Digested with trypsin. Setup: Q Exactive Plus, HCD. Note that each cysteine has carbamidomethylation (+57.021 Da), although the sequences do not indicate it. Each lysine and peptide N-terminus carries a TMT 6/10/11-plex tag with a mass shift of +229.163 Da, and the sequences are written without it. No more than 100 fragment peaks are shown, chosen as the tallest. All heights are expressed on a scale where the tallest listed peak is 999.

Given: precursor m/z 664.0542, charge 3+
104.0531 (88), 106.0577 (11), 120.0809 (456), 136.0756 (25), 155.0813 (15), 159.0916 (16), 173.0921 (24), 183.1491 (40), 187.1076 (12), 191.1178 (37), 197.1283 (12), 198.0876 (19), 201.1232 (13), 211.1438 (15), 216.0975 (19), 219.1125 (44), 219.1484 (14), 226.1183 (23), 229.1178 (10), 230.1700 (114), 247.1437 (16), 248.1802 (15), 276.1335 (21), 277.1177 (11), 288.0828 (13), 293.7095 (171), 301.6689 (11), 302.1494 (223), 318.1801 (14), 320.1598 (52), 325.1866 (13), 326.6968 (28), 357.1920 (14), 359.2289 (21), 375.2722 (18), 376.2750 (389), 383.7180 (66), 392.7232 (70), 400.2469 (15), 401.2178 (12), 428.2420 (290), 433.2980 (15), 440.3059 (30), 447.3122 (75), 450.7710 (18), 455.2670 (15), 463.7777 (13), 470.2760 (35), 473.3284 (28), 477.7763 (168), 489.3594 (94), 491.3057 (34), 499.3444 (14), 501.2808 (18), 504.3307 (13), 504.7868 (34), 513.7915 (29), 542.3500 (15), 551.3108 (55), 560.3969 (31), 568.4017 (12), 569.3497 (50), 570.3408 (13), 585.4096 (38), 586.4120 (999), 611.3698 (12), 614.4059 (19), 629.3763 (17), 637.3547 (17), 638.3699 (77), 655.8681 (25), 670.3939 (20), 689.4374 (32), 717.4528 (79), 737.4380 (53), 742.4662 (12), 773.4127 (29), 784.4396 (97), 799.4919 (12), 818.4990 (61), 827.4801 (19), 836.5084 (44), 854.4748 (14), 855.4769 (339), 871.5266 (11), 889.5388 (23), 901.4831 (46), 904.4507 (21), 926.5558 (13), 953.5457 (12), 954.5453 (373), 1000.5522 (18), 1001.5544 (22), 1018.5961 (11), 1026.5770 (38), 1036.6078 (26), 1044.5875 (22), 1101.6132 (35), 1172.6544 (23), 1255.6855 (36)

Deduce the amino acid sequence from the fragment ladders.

The uncharged mass of the precursor at m/z 664.0542 (3+) is 1989.141 Da.

y ions, from the C-terminus, starting at water plus a proton (19.018):
y1 376.2750: +357.2572 = K(+229.16)
y2 489.3594: +113.0844 = L/I
y3 586.4120: +97.0526 = P
y4 717.4528: +131.0408 = M
y5 818.4990: +101.0462 = T
y6 889.5388: +71.0398 = A
y7 1036.6078: +147.0690 = F
The whole peptide (MH+) lies 953.54 above the last y ion, matching residues not identified by this step

Stepping through the b ions from the N-terminus, beginning from a proton (1.007):
b2 440.3059: +439.2986 = a gap (could be L/I + P, after taking off the terminal +229.16, in either order)
b3 569.3497: +129.0438 = E
b4 670.3939: +101.0442 = T
b5 784.4396: +114.0457 = N
b6 855.4769: +71.0373 = A
b7 954.5453: +99.0684 = V
b8 1101.6132: +147.0679 = F
b9 1172.6544: +71.0412 = A

The steps fix (439.2986 Da)ETNAVFATMPLK, where a mass stands for residues that they leave open. Mass does not tell L from I, so L stands for either.

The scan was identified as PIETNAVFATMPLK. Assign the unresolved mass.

439.2986: (tmt)-PI, 439.300 by calculation
Total: 1989.137 Da calculated, 1989.141 Da from the precursor.

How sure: 0.99
Labelled peaks:
104.0531  imm(M)
120.0809  imm(F)
155.0813  internal AT-H2O
173.0921  internal AT
183.1491  internal PL-CO
191.1178  internal FA-CO
198.0876  internal TN-H2O
211.1438  internal PL
216.0975  internal TN
219.1125  internal FA
219.1484  internal VF-CO
230.1700  intact tag
247.1437  internal VF
293.7095  y3²⁺
302.1494  internal FAT-H2O
318.1801  internal AVF
320.1598  internal FAT
359.2289  y4²⁺
376.2750  y1
440.3059  b2
489.3594  y2
568.4017  y3-H2O
569.3497  b3
586.4120  y3
670.3939  b4
717.4528  y4
784.4396  b5
818.4990  y5
827.4801  a6
855.4769  b6
871.5266  y6-H2O
889.5388  y6
926.5558  a7
954.5453  b7
1018.5961  y7-H2O
1036.6078  y7
1101.6132  b8
1172.6544  b9
1255.6855  b10-H2O